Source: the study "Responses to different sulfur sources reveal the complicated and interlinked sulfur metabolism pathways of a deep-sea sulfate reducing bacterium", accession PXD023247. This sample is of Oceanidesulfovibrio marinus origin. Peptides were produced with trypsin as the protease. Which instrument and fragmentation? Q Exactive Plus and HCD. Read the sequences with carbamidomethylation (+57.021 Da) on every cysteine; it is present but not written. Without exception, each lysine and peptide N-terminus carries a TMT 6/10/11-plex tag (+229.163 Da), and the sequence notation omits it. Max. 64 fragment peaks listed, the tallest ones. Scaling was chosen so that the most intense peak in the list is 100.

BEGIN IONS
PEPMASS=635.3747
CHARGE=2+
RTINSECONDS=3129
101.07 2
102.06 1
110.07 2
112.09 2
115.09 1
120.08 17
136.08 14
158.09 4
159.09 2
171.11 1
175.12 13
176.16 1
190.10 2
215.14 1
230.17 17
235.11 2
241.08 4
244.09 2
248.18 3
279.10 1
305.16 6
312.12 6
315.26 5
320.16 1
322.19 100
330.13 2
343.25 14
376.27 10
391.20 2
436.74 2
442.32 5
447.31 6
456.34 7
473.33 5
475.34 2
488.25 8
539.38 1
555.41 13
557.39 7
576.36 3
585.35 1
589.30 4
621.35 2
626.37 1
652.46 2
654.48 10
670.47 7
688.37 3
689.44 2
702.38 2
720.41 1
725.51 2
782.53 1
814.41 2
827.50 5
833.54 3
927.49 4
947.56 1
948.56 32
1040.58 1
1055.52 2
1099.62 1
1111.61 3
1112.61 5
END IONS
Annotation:
175.12  y1 +R
322.19  y2 +F
814.41  y6
927.49  y7 +L
343.25  b1 +L
456.34  b2 +L
557.39  b3 +T
670.47  b4 +L
833.54  b5 +Y
948.56  b6 +D
158.09  y1-NH3
305.16  y2-NH3
539.38  b3-H2O
652.46  b4-H2O
315.26  a1
626.37  precursor-H2O^2
215.14  int. LT
279.10  int. YD
112.09  imm R-NH3
120.08  imm F
136.08  imm Y
230.17  whole tag
First choice: LLTLYDFR, 0.99
Elemental formula: C58[13C]4H97N12[15N]O15
Monoisotopic mass: 1268.7332 Da
Precursor mass error: +1.3 ppm
Share of listed intensity explained: 66%
Cleavages seen: 7 of 7
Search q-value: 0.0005
Species: Oceanidesulfovibrio marinus
Precursor neutral mass: 1268.735 Da